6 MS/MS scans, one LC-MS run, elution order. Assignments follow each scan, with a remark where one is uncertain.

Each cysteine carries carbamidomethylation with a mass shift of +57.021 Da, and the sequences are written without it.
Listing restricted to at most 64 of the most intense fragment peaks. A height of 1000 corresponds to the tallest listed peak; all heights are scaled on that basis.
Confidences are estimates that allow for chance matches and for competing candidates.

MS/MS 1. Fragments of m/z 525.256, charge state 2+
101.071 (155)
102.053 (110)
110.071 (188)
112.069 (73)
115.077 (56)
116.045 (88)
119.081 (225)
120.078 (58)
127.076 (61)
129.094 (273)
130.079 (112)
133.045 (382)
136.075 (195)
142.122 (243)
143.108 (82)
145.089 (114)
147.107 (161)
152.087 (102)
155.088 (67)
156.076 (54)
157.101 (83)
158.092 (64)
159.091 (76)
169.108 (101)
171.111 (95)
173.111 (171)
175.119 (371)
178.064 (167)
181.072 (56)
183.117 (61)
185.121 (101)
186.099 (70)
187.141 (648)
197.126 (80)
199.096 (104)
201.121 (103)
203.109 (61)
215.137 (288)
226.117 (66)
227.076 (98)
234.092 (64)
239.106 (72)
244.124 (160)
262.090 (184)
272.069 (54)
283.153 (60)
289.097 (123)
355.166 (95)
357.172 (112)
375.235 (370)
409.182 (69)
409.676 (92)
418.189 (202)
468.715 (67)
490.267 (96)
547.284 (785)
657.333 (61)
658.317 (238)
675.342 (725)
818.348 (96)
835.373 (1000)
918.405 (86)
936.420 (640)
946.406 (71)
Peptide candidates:
* ITCQGDSLR (confidence 99%)
Annotation:
101.071 (155) (Q immonium)
102.053 (110) (?)
110.071 (188) (?)
112.069 (73) (?)
115.077 (56) (?)
116.045 (88) (?)
119.081 (225) (?)
120.078 (58) (?)
127.076 (61) (?)
129.094 (273) (?)
130.079 (112) (?)
133.045 (382) (C(cam) immonium)
136.075 (195) (?)
142.122 (243) (?)
143.108 (82) (?)
145.089 (114) (?)
147.107 (161) (?)
152.087 (102) (?)
155.088 (67) (?)
156.076 (54) (?)
157.101 (83) (?)
158.092 (64) (y1-NH3)
159.091 (76) (?)
169.108 (101) (?)
171.111 (95) (?)
173.111 (171) (?)
175.119 (371) (y1)
178.064 (167) (?)
181.072 (56) (?)
183.117 (61) (?)
185.121 (101) (?)
186.099 (70) (?)
187.141 (648) (?)
197.126 (80) (b2-H2O)
199.096 (104) (?)
201.121 (103) (?)
203.109 (61) (?)
215.137 (288) (b2)
226.117 (66) (?)
227.076 (98) (?)
234.092 (64) (?)
239.106 (72) (?)
244.124 (160) (?)
262.090 (184) (?)
272.069 (54) (?)
283.153 (60) (?)
289.097 (123) (internal-CQ)
355.166 (95) (?)
357.172 (112) (?)
375.235 (370) (y3)
409.182 (69) (y7-H2O^2)
409.676 (92) (y7-NH3^2)
418.189 (202) (y7^2)
468.715 (67) (y8^2)
490.267 (96) (y4)
547.284 (785) (y5)
657.333 (61) (y6-H2O)
658.317 (238) (y6-NH3)
675.342 (725) (y6)
818.348 (96) (y7-NH3)
835.373 (1000) (y7)
918.405 (86) (y8-H2O)
936.420 (640) (y8)
946.406 (71) (?)

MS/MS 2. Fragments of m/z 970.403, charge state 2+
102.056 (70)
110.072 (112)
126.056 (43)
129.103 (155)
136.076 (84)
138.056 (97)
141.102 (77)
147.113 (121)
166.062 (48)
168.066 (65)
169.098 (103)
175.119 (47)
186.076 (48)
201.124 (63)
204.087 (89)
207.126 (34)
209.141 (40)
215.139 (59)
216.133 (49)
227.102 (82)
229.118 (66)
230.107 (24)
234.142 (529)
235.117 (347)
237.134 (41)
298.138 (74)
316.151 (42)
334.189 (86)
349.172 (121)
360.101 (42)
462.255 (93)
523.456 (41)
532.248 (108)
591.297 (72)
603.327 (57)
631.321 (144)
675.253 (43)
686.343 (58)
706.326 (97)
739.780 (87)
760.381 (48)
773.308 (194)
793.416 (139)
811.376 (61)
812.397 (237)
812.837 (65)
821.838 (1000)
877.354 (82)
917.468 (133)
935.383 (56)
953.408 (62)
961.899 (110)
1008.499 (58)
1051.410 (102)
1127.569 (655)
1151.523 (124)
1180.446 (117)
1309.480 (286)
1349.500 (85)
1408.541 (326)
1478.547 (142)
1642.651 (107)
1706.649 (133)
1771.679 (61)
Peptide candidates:
* APEPHVEEDDDDELDSK (confidence 99%)
Annotation:
102.056 (70) (E immonium)
110.072 (112) (H immonium)
126.056 (43) (?)
129.103 (155) (y1-H2O)
136.076 (84) (?)
138.056 (97) (?)
141.102 (77) (a2)
147.113 (121) (y1)
166.062 (48) (?)
168.066 (65) (?)
169.098 (103) (b2)
175.119 (47) (?)
186.076 (48) (?)
201.124 (63) (internal-VE-CO)
204.087 (89) (?)
207.126 (34) (?)
209.141 (40) (internal-HV-CO)
215.139 (59) (?)
216.133 (49) (y2-H2O)
227.102 (82) (internal-PE)
229.118 (66) (internal-VE)
230.107 (24) (?)
234.142 (529) (y2)
235.117 (347) (internal-PH)
237.134 (41) (internal-HV)
298.138 (74) (b3)
316.151 (42) (internal-LDS)
334.189 (86) (?)
349.172 (121) (y3)
360.101 (42) (internal-EDD)
462.255 (93) (y4)
523.456 (41) (?)
532.248 (108) (b5)
591.297 (72) (y5)
603.327 (57) (?)
631.321 (144) (b6)
675.253 (43) (b12^2)
686.343 (58) (?)
706.326 (97) (y6)
739.780 (87) (b13^2)
760.381 (48) (?)
773.308 (194) (y13^2)
793.416 (139) (?)
811.376 (61) (?)
812.397 (237) (?)
812.837 (65) (y14-H2O^2)
821.838 (1000) (y14^2)
877.354 (82) (y15-H2O^2)
917.468 (133) (?)
935.383 (56) (?)
953.408 (62) (?)
961.899 (110) (precursor-NH3^2)
1008.499 (58) (?)
1051.410 (102) (y9)
1127.569 (655) (?)
1151.523 (124) (?)
1180.446 (117) (y10)
1309.480 (286) (y11)
1349.500 (85) (b12)
1408.541 (326) (y12)
1478.547 (142) (b13)
1642.651 (107) (y14)
1706.649 (133) (b15)
1771.679 (61) (y15)

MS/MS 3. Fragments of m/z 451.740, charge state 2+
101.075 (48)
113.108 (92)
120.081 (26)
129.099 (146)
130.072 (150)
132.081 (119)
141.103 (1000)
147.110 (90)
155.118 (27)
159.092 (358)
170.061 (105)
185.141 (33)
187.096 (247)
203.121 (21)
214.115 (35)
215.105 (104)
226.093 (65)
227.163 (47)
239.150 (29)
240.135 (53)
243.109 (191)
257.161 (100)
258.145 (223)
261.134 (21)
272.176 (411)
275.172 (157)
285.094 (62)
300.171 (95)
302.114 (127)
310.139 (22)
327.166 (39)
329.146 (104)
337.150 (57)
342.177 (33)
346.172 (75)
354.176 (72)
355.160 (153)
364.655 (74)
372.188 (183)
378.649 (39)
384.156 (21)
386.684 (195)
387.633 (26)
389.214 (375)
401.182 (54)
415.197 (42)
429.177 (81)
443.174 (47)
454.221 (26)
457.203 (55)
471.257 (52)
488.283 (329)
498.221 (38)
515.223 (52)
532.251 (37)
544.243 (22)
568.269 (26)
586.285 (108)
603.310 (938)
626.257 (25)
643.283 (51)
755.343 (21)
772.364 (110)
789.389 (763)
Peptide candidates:
* IWDVNQK (confidence 99%)
Annotation:
101.075 (48) (?)
113.108 (92) (?)
120.081 (26) (?)
129.099 (146) (?)
130.072 (150) (?)
132.081 (119) (?)
141.103 (1000) (?)
147.110 (90) (y1)
155.118 (27) (?)
159.092 (358) (W immonium)
170.061 (105) (?)
185.141 (33) (?)
187.096 (247) (?)
203.121 (21) (?)
214.115 (35) (?)
215.105 (104) (internal-DV)
226.093 (65) (?)
227.163 (47) (?)
239.150 (29) (?)
240.135 (53) (?)
243.109 (191) (internal-NQ)
257.161 (100) (y2-H2O)
258.145 (223) (y2-NH3)
261.134 (21) (?)
272.176 (411) (a2)
275.172 (157) (y2)
285.094 (62) (?)
300.171 (95) (b2)
302.114 (127) (internal-WD)
310.139 (22) (?)
327.166 (39) (?)
329.146 (104) (internal-DVN)
337.150 (57) (?)
342.177 (33) (internal-VNQ)
346.172 (75) (?)
354.176 (72) (?)
355.160 (153) (?)
364.655 (74) (?)
372.188 (183) (y3-NH3)
378.649 (39) (?)
384.156 (21) (?)
386.684 (195) (y6-NH3^2)
387.633 (26) (?)
389.214 (375) (y3)
401.182 (54) (internal-WDV)
415.197 (42) (b3)
429.177 (81) (?)
443.174 (47) (?)
454.221 (26) (?)
457.203 (55) (internal-DVNQ)
471.257 (52) (y4-NH3)
488.283 (329) (y4)
498.221 (38) (?)
515.223 (52) (internal-WDVN)
532.251 (37) (?)
544.243 (22) (?)
568.269 (26) (?)
586.285 (108) (y5-NH3)
603.310 (938) (y5)
626.257 (25) (?)
643.283 (51) (?)
755.343 (21) (?)
772.364 (110) (y6-NH3)
789.389 (763) (y6)

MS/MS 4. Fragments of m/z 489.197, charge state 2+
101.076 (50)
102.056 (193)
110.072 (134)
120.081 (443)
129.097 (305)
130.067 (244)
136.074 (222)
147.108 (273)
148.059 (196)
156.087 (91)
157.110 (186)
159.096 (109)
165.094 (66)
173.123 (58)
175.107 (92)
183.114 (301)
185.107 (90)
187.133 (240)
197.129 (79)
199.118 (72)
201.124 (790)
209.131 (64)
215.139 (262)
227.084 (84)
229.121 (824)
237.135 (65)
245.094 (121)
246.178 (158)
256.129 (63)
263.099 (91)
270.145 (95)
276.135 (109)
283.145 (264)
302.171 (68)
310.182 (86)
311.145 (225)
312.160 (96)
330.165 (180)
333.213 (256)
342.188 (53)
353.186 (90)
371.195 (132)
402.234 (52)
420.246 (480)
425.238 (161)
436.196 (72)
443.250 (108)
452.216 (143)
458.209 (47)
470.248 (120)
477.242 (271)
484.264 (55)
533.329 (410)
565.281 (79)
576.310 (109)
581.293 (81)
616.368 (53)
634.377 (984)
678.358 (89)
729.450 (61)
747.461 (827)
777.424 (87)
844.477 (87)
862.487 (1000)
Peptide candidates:
* FYFQEDE (confidence 70%)
Annotation:
101.076 (50) (?)
102.056 (193) (E immonium)
110.072 (134) (?)
120.081 (443) (F immonium)
129.097 (305) (?)
130.067 (244) (?)
136.074 (222) (Y immonium)
147.108 (273) (?)
148.059 (196) (y1)
156.087 (91) (?)
157.110 (186) (?)
159.096 (109) (?)
165.094 (66) (?)
173.123 (58) (?)
175.107 (92) (?)
183.114 (301) (?)
185.107 (90) (?)
187.133 (240) (?)
197.129 (79) (?)
199.118 (72) (?)
201.124 (790) (?)
209.131 (64) (?)
215.139 (262) (?)
227.084 (84) (?)
229.121 (824) (?)
237.135 (65) (?)
245.094 (121) (?)
246.178 (158) (?)
256.129 (63) (?)
263.099 (91) (?)
270.145 (95) (?)
276.135 (109) (?)
283.145 (264) (a2)
302.171 (68) (?)
310.182 (86) (?)
311.145 (225) (b2)
312.160 (96) (?)
330.165 (180) (?)
333.213 (256) (?)
342.188 (53) (?)
353.186 (90) (?)
371.195 (132) (?)
402.234 (52) (?)
420.246 (480) (?)
425.238 (161) (?)
436.196 (72) (?)
443.250 (108) (?)
452.216 (143) (?)
458.209 (47) (b3)
470.248 (120) (?)
477.242 (271) (?)
484.264 (55) (?)
533.329 (410) (?)
565.281 (79) (?)
576.310 (109) (?)
581.293 (81) (?)
616.368 (53) (?)
634.377 (984) (?)
678.358 (89) (?)
729.450 (61) (?)
747.461 (827) (?)
777.424 (87) (?)
844.477 (87) (?)
862.487 (1000) (?)
Likely also present: IDITLSSVK [z=2] - 333.21 (y3), 420.25 (y4), 443.25 (b4), 533.33 (y5), 634.38 (y6), 747.46 (y7), 862.49 (y8)

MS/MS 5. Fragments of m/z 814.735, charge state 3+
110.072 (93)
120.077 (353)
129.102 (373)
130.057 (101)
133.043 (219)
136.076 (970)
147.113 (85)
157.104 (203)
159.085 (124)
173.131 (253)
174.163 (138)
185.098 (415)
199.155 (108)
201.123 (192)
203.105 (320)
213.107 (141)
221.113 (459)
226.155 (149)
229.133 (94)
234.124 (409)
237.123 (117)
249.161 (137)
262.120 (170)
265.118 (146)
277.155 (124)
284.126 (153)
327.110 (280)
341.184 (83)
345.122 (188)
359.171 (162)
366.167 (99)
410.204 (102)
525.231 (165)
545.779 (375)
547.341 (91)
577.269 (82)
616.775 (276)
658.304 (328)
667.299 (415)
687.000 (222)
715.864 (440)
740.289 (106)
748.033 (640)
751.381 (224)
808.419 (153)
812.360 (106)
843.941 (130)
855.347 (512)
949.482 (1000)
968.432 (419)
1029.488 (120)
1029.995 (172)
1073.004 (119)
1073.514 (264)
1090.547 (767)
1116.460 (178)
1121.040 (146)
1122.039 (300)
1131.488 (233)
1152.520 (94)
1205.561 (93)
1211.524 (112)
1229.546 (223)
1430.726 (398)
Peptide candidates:
* LSPSCPDALAPKDPCTANPFRK (confidence 90%)
Annotation:
110.072 (93) (?)
120.077 (353) (?)
129.102 (373) (y1-H2O)
130.057 (101) (?)
133.043 (219) (C(cam) immonium)
136.076 (970) (?)
147.113 (85) (y1)
157.104 (203) (?)
159.085 (124) (?)
173.131 (253) (a2)
174.163 (138) (?)
185.098 (415) (?)
199.155 (108) (?)
201.123 (192) (b2)
203.105 (320) (?)
213.107 (141) (?)
221.113 (459) (?)
226.155 (149) (?)
229.133 (94) (?)
234.124 (409) (?)
237.123 (117) (?)
249.161 (137) (?)
262.120 (170) (?)
265.118 (146) (?)
277.155 (124) (?)
284.126 (153) (internal-PDA)
327.110 (280) (internal-PSC-H2O)
341.184 (83) (internal-PKD)
345.122 (188) (internal-PSC)
359.171 (162) (internal-NPF)
366.167 (99) (?)
410.204 (102) (?)
525.231 (165) (?)
545.779 (375) (y9^2)
547.341 (91) (y4)
577.269 (82) (?)
616.775 (276) (?)
658.304 (328) (?)
667.299 (415) (?)
687.000 (222) (?)
715.864 (440) (y12^2)
740.289 (106) (?)
748.033 (640) (y20^3)
751.381 (224) (y13^2)
808.419 (153) (?)
812.360 (106) (?)
843.941 (130) (?)
855.347 (512) (?)
949.482 (1000) (y17^2)
968.432 (419) (?)
1029.488 (120) (y18^2)
1029.995 (172) (y18^2 isotope)
1073.004 (119) (y19^2)
1073.514 (264) (y9-NH3)
1090.547 (767) (y9)
1116.460 (178) (?)
1121.040 (146) (?)
1122.039 (300) (?)
1131.488 (233) (?)
1152.520 (94) (?)
1205.561 (93) (y10)
1211.524 (112) (?)
1229.546 (223) (?)
1430.726 (398) (y12)

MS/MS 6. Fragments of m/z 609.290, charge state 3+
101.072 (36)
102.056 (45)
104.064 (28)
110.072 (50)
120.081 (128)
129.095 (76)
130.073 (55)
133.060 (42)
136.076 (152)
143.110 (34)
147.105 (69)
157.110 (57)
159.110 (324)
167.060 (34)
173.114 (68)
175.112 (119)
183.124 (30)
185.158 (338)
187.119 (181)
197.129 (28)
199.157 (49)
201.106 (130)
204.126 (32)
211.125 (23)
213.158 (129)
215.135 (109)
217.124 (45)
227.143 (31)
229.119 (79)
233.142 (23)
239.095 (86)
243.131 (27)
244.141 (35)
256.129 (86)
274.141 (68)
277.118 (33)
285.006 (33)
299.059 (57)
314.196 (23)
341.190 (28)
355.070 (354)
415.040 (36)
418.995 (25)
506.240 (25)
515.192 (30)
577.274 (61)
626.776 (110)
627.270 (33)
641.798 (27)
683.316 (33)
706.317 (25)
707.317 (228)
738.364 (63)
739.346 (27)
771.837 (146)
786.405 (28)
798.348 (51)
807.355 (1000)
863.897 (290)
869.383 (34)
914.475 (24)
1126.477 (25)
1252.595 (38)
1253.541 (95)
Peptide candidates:
* VLAEMREQYEAMAER (confidence 99%)
Annotation:
101.072 (36) (Q immonium)
102.056 (45) (E immonium)
104.064 (28) (?)
110.072 (50) (?)
120.081 (128) (?)
129.095 (76) (?)
130.073 (55) (?)
133.060 (42) (?)
136.076 (152) (Y immonium)
143.110 (34) (?)
147.105 (69) (?)
157.110 (57) (y1-H2O)
159.110 (324) (?)
167.060 (34) (?)
173.114 (68) (?)
175.112 (119) (?)
183.124 (30) (?)
185.158 (338) (?)
187.119 (181) (?)
197.129 (28) (?)
199.157 (49) (?)
201.106 (130) (?)
204.126 (32) (?)
211.125 (23) (?)
213.158 (129) (b2)
215.135 (109) (?)
217.124 (45) (?)
227.143 (31) (?)
229.119 (79) (?)
233.142 (23) (?)
239.095 (86) (?)
243.131 (27) (?)
244.141 (35) (?)
256.129 (86) (?)
274.141 (68) (?)
277.118 (33) (?)
285.006 (33) (?)
299.059 (57) (?)
314.196 (23) (?)
341.190 (28) (?)
355.070 (354) (?)
415.040 (36) (?)
418.995 (25) (?)
506.240 (25) (y4)
515.192 (30) (?)
577.274 (61) (y5)
626.776 (110) (?)
627.270 (33) (?)
641.798 (27) (y10^2)
683.316 (33) (?)
706.317 (25) (y6)
707.317 (228) (y11^2)
738.364 (63) (?)
739.346 (27) (?)
771.837 (146) (y12^2)
786.405 (28) (?)
798.348 (51) (y13-H2O^2)
807.355 (1000) (y13^2)
863.897 (290) (y14^2)
869.383 (34) (y7)
914.475 (24) (?)
1126.477 (25) (y9)
1252.595 (38) (?)
1253.541 (95) (?)

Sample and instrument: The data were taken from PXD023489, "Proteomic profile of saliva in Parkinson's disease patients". In terms of species, the sample is from Homo sapiens. The protein sample was treated with trypsin for digestion. Spectrometer: Q Exactive.